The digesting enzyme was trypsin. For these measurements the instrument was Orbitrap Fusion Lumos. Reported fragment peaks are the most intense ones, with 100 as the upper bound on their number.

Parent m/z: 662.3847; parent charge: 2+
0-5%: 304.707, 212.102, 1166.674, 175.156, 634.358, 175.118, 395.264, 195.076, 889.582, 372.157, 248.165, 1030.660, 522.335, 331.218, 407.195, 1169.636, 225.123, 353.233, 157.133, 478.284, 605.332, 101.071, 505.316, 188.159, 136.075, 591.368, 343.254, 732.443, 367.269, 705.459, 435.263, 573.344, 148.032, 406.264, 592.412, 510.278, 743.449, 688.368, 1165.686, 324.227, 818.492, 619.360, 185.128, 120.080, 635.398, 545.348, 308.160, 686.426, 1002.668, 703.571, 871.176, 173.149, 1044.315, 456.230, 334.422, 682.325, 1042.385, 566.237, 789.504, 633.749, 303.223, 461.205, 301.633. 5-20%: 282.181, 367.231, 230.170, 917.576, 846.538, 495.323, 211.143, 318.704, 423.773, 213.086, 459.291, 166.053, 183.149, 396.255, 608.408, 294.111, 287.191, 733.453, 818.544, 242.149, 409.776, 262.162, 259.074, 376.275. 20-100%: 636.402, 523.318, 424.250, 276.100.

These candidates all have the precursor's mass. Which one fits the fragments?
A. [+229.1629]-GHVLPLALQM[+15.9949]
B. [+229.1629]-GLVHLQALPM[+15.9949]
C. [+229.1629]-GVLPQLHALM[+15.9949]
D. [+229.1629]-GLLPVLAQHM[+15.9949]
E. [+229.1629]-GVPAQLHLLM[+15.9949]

Answer: A
Number of matched b and y ions: 15 for A, 4 for B, 3 for C, 2 for D and 3 for E.

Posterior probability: 0.99
Interpreted peaks: 101.07 = imm(Q); 157.13 = int(LA-28); 166.05 = y1; 183.15 = int(LP-28); 185.13 = int(LA); 211.14 = int(LP); 230.17 = cleaved tag; 242.15 = int(LQ); 276.10 = y2-18; 282.18 = int(PLA); 287.19 = b1; 294.11 = y2; 324.23 = int(LPL); 367.23 = b5^2+; 395.26 = int(LPLA); 396.26 = a2; 407.20 = y3; 423.77 = b6^2+; 424.25 = b2; 459.29 = b7^2+; 461.21 = y4-17; 495.32 = a3; 523.32 = b3; 608.41 = a4; 636.40 = b4; 688.37 = y6; 705.46 = a5; 733.45 = b5; 818.54 = a6; 846.54 = b6; 889.58 = a7; 917.58 = b7; 1002.67 = a8; 1030.66 = b8